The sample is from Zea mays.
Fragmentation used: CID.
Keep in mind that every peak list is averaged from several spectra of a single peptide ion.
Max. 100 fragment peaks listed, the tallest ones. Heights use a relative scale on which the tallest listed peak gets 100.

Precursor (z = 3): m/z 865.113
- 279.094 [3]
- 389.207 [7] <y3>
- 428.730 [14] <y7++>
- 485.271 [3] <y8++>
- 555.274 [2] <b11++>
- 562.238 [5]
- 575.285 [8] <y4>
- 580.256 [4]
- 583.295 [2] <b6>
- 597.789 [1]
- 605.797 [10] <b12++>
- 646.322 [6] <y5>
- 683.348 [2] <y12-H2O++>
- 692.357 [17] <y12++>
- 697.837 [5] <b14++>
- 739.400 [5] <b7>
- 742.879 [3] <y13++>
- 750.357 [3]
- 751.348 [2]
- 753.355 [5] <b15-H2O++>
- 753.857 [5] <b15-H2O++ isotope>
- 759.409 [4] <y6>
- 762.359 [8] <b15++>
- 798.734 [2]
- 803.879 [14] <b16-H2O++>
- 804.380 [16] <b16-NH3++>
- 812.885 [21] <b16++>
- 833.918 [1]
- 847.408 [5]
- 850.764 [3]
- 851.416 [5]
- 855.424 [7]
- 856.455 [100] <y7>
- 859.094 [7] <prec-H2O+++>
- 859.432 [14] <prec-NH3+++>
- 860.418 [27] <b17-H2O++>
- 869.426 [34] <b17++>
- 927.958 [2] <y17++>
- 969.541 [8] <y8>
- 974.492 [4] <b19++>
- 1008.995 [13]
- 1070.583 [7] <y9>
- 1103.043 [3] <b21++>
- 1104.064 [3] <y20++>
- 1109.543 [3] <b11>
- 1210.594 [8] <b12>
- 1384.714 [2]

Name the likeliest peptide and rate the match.
LSEGPVRPSADTPSETLPLAWVDR
Conf.: 0.99
Competing matches: none in contention

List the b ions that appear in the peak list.
b6, b7, b11, b12, b14, b15, b16, b17, b19 and b21.